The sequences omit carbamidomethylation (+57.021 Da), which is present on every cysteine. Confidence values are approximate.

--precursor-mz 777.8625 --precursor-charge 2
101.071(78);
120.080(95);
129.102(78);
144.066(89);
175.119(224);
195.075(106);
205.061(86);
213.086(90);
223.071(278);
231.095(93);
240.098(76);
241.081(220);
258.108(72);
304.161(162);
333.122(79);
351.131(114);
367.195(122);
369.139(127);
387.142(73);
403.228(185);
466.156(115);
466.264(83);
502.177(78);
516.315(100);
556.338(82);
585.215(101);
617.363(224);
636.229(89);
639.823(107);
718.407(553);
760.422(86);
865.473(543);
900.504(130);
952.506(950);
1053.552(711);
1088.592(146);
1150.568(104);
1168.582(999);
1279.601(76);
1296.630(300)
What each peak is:
- y1, 175.119
- y2, 304.161
- y3, 403.228
- y4, 516.315
- y5, 617.363
- y6, 718.407
- y7, 865.473
- y8, 952.506
- y9, 1053.552
- y10, 1168.582
- y11, 1296.630
- b4, 502.177
- y10-H2O, 1150.568
- y11-NH3, 1279.601
- y11-H2O++, 639.823
- b2-H2O, 241.081
- b3-H2O, 369.139
- b5-H2O, 585.215
- a1, 144.066
- a2, 231.095
- immonium Q, 101.071
- immonium F, 120.080
Top candidate: [+42.0106]-ESQDTSFTTLVER (high, 90%)
Mods: acetylation on the N-terminus | Source protein: Glutamine--fructose-6-phosphate aminotransferase [isomerizing] 1 (GFPT1, Q06210) | Position in protein: 164-176 | Species: Homo sapiens | Observed mass: 1553.710 Da

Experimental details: Species: Homo sapiens. Enzyme: trypsin. Fragmentation: HCD.